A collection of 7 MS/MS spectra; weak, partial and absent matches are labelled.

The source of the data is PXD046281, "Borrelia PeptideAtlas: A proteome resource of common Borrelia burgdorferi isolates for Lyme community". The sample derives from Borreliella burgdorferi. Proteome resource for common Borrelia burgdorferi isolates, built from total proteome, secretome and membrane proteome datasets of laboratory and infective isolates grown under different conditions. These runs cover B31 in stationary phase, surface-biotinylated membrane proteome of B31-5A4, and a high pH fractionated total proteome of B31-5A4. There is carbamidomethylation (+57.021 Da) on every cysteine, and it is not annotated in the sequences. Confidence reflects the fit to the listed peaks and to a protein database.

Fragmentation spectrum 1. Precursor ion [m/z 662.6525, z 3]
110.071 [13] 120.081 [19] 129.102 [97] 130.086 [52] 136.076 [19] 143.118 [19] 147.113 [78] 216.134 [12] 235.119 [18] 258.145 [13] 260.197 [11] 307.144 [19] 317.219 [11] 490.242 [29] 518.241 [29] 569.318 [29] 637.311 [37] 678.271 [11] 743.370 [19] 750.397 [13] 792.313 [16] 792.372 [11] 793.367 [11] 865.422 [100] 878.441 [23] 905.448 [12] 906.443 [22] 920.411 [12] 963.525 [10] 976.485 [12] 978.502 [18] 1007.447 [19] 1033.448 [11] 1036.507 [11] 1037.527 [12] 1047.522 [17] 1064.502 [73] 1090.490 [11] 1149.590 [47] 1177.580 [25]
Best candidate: FRADFIDLSKNCPNCK isolated at M+1 - confident, 99%
Interpreted peaks:
110.071 [13] [?] 120.081 [19] [imm(F)] 129.102 [97] [y1-H2O] 130.086 [52] [y1-NH3] 136.076 [19] [?] 143.118 [19] [?] 147.113 [78] [y1] 216.134 [12] [SK internal] 235.119 [18] [?] 258.145 [13] [?] 260.197 [11] [?] 307.144 [19] [y2] 317.219 [11] [?] 490.242 [29] [b4] 518.241 [29] [y4] 569.318 [29] [?] 637.311 [37] [b5] 678.271 [11] [y5] 743.370 [19] [?] 750.397 [13] [b6] 792.313 [16] [y6] 792.372 [11] [?] 793.367 [11] [?] 865.422 [100] [b7] 878.441 [23] [?] 905.448 [12] [?] 906.443 [22] [?] 920.411 [12] [y7] 963.525 [10] [?] 976.485 [12] [?] 978.502 [18] [b8] 1007.447 [19] [y8] 1033.448 [11] [?] 1036.507 [11] [?] 1037.527 [12] [?] 1047.522 [17] [b9-H2O] 1064.502 [73] [?] 1090.490 [11] [?] 1149.590 [47] [?] 1177.580 [25] [?]

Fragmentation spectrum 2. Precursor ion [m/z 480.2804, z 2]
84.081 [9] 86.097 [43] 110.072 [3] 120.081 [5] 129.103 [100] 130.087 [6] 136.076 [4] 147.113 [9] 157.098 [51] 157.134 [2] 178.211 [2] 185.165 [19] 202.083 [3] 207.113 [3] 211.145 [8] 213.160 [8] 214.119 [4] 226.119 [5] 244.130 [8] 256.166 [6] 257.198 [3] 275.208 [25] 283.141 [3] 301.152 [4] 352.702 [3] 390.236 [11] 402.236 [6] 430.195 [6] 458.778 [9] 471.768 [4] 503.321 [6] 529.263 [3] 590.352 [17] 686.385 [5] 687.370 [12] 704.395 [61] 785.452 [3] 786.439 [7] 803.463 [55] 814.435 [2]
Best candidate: (ac)-IVNSIDKK isolated at M+1 - fairly confident, 90%
Interpreted peaks:
84.081 [9] [imm(K-NH3)] 86.097 [43] [imm(L/I)] 110.072 [3] [?] 120.081 [5] [?] 129.103 [100] [y1-H2O] 130.087 [6] [y1-NH3] 136.076 [4] [?] 147.113 [9] [y1] 157.098 [51] [?] 157.134 [2] [?] 178.211 [2] [?] 185.165 [19] [?] 202.083 [3] [NS internal] 207.113 [3] [?] 211.145 [8] [?] 213.160 [8] [?] 214.119 [4] [VN internal] 226.119 [5] [?] 244.130 [8] [DK internal] 256.166 [6] [?] 257.198 [3] [y2-H2O] 275.208 [25] [y2] 283.141 [3] [VNS-H2O internal] 301.152 [4] [VNS internal] 352.702 [3] [y6^2+] 390.236 [11] [y3] 402.236 [6] [y7^2+] 430.195 [6] [NSID internal] 458.778 [9] [?] 471.768 [4] [?] 503.321 [6] [y4] 529.263 [3] [?] 590.352 [17] [y5] 686.385 [5] [y6-H2O] 687.370 [12] [y6-NH3] 704.395 [61] [y6] 785.452 [3] [y7-H2O] 786.439 [7] [y7-NH3] 803.463 [55] [y7] 814.435 [2] [?]

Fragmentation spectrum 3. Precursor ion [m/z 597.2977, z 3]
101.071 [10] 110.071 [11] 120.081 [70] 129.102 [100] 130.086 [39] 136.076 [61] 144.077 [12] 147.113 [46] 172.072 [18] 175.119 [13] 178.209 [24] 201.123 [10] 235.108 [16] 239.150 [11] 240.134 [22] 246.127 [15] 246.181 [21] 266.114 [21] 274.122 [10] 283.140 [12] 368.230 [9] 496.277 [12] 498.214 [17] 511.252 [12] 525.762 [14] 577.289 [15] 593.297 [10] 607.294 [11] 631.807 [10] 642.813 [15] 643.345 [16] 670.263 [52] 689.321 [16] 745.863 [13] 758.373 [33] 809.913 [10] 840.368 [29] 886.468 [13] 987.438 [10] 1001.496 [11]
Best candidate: (ac)-QKIDFNDKDFSYVK isolated at M+1 - fairly confident, 90% or (ac)-Q(deam)KIDFNDKDFSYVK - doubtful, 10%
A deamidated peptide is hard to tell from a heavier isotope of the unmodified one.
Interpreted peaks (top candidate):
101.071 [10] [imm(Q)] 110.071 [11] [?] 120.081 [70] [imm(F)] 129.102 [100] [y1-H2O] 130.086 [39] [y1-NH3] 136.076 [61] [imm(Y)] 144.077 [12] [?] 147.113 [46] [y1] 172.072 [18] [?] 175.119 [13] [?] 178.209 [24] [?] 201.123 [10] [?] 235.108 [16] [FS internal] 239.150 [11] [?] 240.134 [22] [?] 246.127 [15] [?] 246.181 [21] [y2] 266.114 [21] [?] 274.122 [10] [?] 283.140 [12] [?] 368.230 [9] [?] 496.277 [12] [y4] 498.214 [17] [?] 511.252 [12] [?] 525.762 [14] [?] 577.289 [15] [?] 593.297 [10] [?] 607.294 [11] [?] 631.807 [10] [y10^2+] 642.813 [15] [?] 643.345 [16] [y5] 670.263 [52] [?] 689.321 [16] [y11^2+] 745.863 [13] [y12^2+] 758.373 [33] [y6] 809.913 [10] [y13^2+] 840.368 [29] [?] 886.468 [13] [y7] 987.438 [10] [?] 1001.496 [11] [y8]

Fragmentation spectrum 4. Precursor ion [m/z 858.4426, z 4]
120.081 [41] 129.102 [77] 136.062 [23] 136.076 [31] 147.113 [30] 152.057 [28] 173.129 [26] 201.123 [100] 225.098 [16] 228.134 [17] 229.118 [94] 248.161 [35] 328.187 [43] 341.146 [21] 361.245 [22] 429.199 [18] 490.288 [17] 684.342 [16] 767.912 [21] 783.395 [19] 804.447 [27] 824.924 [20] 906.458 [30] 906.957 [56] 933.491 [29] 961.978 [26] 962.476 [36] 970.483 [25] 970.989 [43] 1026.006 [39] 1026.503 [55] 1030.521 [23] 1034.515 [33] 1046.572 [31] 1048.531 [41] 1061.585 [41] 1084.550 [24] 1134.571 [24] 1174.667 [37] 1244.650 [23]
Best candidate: no peptide assigned

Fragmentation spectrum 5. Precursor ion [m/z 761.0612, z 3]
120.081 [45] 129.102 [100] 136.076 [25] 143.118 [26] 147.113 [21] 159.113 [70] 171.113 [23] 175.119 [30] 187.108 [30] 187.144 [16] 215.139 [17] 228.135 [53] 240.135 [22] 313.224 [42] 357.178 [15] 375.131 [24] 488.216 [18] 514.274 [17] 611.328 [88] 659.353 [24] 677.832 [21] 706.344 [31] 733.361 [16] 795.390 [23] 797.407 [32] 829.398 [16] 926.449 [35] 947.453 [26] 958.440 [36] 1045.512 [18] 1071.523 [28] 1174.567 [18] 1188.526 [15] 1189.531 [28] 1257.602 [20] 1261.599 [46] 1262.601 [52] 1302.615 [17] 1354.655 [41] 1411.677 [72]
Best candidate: not identified

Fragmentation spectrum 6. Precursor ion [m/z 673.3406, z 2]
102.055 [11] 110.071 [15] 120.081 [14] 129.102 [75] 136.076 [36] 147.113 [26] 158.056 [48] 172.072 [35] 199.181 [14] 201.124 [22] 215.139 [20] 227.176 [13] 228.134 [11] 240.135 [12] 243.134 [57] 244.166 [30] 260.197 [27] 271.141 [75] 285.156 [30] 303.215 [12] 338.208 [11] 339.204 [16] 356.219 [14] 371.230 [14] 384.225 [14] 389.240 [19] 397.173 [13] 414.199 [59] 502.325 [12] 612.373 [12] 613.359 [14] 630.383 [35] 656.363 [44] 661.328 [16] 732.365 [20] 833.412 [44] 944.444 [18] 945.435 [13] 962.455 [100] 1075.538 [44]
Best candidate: (ac)-NLIETANEDRK isolated at M+1 - leaning, 70% or (ac)-N(deam)LIETANEDRK - doubtful, 15%
A deamidated peptide is hard to tell from a heavier isotope of the unmodified one.
Interpreted peaks (top candidate):
102.055 [11] [imm(E)] 110.071 [15] [?] 120.081 [14] [?] 129.102 [75] [y1-H2O] 136.076 [36] [?] 147.113 [26] [y1] 158.056 [48] [?] 172.072 [35] [?] 199.181 [14] [?] 201.124 [22] [?] 215.139 [20] [?] 227.176 [13] [?] 228.134 [11] [?] 240.135 [12] [?] 243.134 [57] [?] 244.166 [30] [?] 260.197 [27] [?] 271.141 [75] [?] 285.156 [30] [?] 303.215 [12] [y2] 338.208 [11] [LIE-H2O internal] 339.204 [16] [?] 356.219 [14] [LIE internal] 371.230 [14] [?] 384.225 [14] [?] 389.240 [19] [?] 397.173 [13] [?] 414.199 [59] [?] 502.325 [12] [?] 612.373 [12] [?] 613.359 [14] [?] 630.383 [35] [?] 656.363 [44] [?] 661.328 [16] [y5] 732.365 [20] [y6] 833.412 [44] [y7] 944.444 [18] [y8-H2O] 945.435 [13] [y8-NH3] 962.455 [100] [y8] 1075.538 [44] [y9]

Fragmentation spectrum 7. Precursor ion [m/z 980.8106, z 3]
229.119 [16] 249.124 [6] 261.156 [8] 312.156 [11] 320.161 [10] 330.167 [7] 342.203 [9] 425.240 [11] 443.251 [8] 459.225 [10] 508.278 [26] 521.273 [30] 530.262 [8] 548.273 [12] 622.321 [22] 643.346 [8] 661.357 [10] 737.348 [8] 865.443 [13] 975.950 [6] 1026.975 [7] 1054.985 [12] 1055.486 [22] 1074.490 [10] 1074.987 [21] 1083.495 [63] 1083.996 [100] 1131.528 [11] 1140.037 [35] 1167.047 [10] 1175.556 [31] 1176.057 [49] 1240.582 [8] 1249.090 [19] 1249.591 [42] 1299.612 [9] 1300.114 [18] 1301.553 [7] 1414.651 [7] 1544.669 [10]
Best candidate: LDLTFAIGGTGTGNRNQENDKDTPYNK isolated at M+1 - fairly confident, 90%
Interpreted peaks:
229.119 [16] [b2] 249.124 [6] [TF internal] 261.156 [8] [y2] 312.156 [11] [DLT-H2O internal] 320.161 [10] [TFA internal] 330.167 [7] [DLT internal] 342.203 [9] [b3] 425.240 [11] [b4-H2O] 443.251 [8] [b4] 459.225 [10] [?] 508.278 [26] [?] 521.273 [30] [y4] 530.262 [8] [?] 548.273 [12] [?] 622.321 [22] [y5] 643.346 [8] [b6-H2O] 661.357 [10] [b6] 737.348 [8] [y6] 865.443 [13] [y7] 975.950 [6] [y17^2+] 1026.975 [7] [?] 1054.985 [12] [y19^2+] 1055.486 [22] [y19^2+ isotope] 1074.490 [10] [y20-H2O^2+] 1074.987 [21] [y20-NH3^2+] 1083.495 [63] [y20^2+] 1083.996 [100] [y20^2+ isotope] 1131.528 [11] [y21-NH3^2+] 1140.037 [35] [y21^2+] 1167.047 [10] [y22-NH3^2+] 1175.556 [31] [y22^2+] 1176.057 [49] [y22^2+ isotope] 1240.582 [8] [y23-NH3^2+] 1249.090 [19] [y23^2+] 1249.591 [42] [b24-H2O^2+] 1299.612 [9] [y24^2+] 1300.114 [18] [y24^2+ isotope] 1301.553 [7] [?] 1414.651 [7] [?] 1544.669 [10] [?]